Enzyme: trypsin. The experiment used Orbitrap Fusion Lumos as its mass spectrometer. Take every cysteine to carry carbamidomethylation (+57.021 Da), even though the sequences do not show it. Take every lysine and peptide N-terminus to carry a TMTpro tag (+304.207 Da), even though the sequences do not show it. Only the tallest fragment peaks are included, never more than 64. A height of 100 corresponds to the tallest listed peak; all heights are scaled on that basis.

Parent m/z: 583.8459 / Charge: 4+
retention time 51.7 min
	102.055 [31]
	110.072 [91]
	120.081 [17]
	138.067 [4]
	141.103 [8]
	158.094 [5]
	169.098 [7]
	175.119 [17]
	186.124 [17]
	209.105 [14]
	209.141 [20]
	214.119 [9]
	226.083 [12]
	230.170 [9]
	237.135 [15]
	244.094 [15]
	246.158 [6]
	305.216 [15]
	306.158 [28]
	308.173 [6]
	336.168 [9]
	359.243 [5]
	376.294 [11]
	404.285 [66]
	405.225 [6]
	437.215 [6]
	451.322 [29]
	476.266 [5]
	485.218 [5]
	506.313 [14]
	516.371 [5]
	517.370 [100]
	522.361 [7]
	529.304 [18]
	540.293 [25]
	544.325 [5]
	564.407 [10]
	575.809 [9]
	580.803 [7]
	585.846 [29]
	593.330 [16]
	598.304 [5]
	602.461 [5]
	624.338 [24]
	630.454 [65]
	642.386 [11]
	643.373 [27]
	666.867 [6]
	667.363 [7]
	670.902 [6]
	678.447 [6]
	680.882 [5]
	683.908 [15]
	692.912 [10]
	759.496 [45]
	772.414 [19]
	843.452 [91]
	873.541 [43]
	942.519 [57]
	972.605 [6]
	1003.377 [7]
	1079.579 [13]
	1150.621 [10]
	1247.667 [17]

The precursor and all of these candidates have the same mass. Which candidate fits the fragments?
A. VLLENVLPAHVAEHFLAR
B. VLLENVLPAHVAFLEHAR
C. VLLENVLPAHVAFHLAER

Pick A, VLLENVLPAHVAEHFLAR.

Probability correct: 0.99
Ion assignments: 175.119 [y1+], 246.158 [y2+], 359.243 [y3+], 506.313 [y4+], 643.373 [y5+], 772.414 [y6+], 843.452 [y7+], 942.519 [y8+], 1079.579 [y9+], 540.293 [y9++], 1150.621 [y10+], 575.809 [y10++], 1247.667 [y11+], 624.338 [y11++], 680.882 [y12++], 404.285 [b1+], 517.370 [b2+], 630.454 [b3+], 759.496 [b4+], 873.541 [b5+], 972.605 [b6+], 158.094 [y1-NH3+], 376.294 [a1+], 602.461 [a3+], 141.103 [int PA-CO], 169.098 [int PA], 186.124 [int NV-CO], 209.105 [int AH], 209.141 [int HV-CO], 214.119 [int NV], 226.083 [int EN-H2O], 237.135 [int HV], 244.094 [int EN], 306.158 [int PAH], 308.173 [int AHV], 405.225 [int PAHV], 437.215 [int HVAE], 476.266 [int PAHVA], 485.218 [int AEHF], 102.055 [imm(E)], 110.072 [imm(H)], 120.081 [imm(F)], 305.216 [whole tag]